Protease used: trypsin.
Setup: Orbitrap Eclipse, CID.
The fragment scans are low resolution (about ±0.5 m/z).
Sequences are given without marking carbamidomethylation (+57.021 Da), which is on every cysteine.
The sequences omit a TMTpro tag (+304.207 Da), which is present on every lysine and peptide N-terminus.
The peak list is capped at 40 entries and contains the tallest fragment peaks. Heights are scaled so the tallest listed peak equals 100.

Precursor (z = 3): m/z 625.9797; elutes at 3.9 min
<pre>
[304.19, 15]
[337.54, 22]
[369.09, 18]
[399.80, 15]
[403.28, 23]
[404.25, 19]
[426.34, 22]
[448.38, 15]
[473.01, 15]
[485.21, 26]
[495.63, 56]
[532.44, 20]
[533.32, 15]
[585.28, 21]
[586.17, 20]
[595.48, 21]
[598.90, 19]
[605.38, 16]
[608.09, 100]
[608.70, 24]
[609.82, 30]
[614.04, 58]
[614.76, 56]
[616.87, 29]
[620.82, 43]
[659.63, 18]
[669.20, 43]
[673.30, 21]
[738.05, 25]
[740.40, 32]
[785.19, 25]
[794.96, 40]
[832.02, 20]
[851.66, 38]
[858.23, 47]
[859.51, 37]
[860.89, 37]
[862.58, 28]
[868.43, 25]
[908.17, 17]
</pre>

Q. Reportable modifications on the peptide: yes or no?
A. No.

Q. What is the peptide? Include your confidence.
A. TQASQSTQAHENNR
Certainty: very strong

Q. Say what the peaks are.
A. y3 = 403.28, y12 3+ = 448.38, y8 2+ or y13-H2O 3+ = 485.21, y4 = 532.44, b9-H2O 2+ = 595.48, b3 = 605.38, y5 = 669.20, b10 2+ = 673.30, y6 = 740.40, b13 2+ = 851.66, y7 = 868.43

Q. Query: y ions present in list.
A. y3, y4, y5, y6, y7 and y12.

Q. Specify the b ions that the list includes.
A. b3, b10 and b13.